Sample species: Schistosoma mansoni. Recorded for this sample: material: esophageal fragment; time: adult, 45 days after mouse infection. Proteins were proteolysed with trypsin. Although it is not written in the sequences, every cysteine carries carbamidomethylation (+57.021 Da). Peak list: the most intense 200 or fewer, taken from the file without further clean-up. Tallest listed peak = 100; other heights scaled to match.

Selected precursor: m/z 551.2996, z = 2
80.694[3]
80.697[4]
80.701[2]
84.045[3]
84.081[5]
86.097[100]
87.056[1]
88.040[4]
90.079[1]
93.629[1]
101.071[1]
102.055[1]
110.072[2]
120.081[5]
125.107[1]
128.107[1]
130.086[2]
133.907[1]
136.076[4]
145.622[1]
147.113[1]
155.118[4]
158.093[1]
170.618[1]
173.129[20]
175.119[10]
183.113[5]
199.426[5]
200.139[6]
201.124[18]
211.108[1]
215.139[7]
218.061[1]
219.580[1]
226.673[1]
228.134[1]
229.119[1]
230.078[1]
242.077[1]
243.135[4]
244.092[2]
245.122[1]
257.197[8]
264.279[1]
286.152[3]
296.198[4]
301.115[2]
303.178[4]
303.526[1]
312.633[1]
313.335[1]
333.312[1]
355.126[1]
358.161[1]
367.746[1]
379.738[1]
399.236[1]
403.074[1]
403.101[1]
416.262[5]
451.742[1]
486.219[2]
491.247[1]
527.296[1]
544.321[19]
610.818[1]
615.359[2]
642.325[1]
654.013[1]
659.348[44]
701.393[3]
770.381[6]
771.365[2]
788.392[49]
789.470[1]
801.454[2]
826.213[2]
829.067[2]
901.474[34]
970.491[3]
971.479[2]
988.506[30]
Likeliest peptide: LSLEDQLQR
Assignment confidence: confident, 99%
Mods: none | Elemental formula: C46H80N14O17 | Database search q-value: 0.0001 | Neutral mass: 1100.585 Da
Assigned peaks:
175.119,y1
303.178,y2
416.262,y3
544.321,y4
659.348,y5
788.392,y6
901.474,y7
988.506,y8
201.124,b2
158.093,y1-17
286.152,y2-17
399.236,y3-17
527.296,y4-17
642.325,y5-17
770.381,y6-18
771.365,y6-17
970.491,y8-18
971.479,y8-17
183.113,b2-18
296.198,b3-18
173.129,a2
215.139,LE-28 internal
243.135,LE internal
244.092,DQ internal
358.161,LED internal
486.219,LEDQ internal
84.045,immonium E-18
86.097,immonium L/I
88.040,immonium D
101.071,immonium Q
102.055,immonium E